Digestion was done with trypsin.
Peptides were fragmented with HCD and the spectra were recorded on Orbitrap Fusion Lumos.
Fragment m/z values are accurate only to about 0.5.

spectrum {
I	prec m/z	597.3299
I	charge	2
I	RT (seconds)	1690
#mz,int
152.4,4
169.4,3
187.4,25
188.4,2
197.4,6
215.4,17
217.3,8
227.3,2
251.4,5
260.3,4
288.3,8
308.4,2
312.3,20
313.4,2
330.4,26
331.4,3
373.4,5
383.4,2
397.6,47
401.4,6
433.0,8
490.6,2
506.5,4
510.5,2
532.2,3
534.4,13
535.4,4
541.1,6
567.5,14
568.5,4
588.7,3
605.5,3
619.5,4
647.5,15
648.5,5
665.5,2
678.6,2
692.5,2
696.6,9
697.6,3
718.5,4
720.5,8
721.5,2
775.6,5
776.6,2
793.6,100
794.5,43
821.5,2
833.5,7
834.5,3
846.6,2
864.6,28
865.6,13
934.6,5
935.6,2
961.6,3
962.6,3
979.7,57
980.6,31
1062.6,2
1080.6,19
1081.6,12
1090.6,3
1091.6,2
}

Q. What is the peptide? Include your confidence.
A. {"LTDAPEGLHIK": "firm"}

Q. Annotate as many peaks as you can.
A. 187.4 (a2), 215.4 (b2), 260.3 (y2), 312.3 (b3-H2O), 330.4 (b3), 373.4 (a4), 383.4 (b4-H2O), 397.6 (y7^2+ or y3), 401.4 (b4), 433.0 (y8^2+), 510.5 (y4), 541.1 (y10^2+), 567.5 (y5), 568.5 (y5 isotope), 678.6 (y6-H2O), 696.6 (y6), 697.6 (y6 isotope), 775.6 (y7-H2O), 793.6 (y7), 794.5 (y7 isotope), 846.6 (y8-H2O), 864.6 (y8), 865.6 (y8 isotope), 934.6 (b9), 935.6 (b9 isotope), 961.6 (y9-H2O), 979.7 (y9), 980.6 (y9 isotope), 1062.6 (y10-H2O), 1080.6 (y10), 1081.6 (y10 isotope)

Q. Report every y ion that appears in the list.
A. y2, y4, y5, y6, y7, y8, y9 and y10.

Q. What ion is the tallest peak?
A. mz=793.6; ion=y7; description=the last 7 residues (PEGLHIK), charge 1+

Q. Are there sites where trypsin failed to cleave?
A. It has none.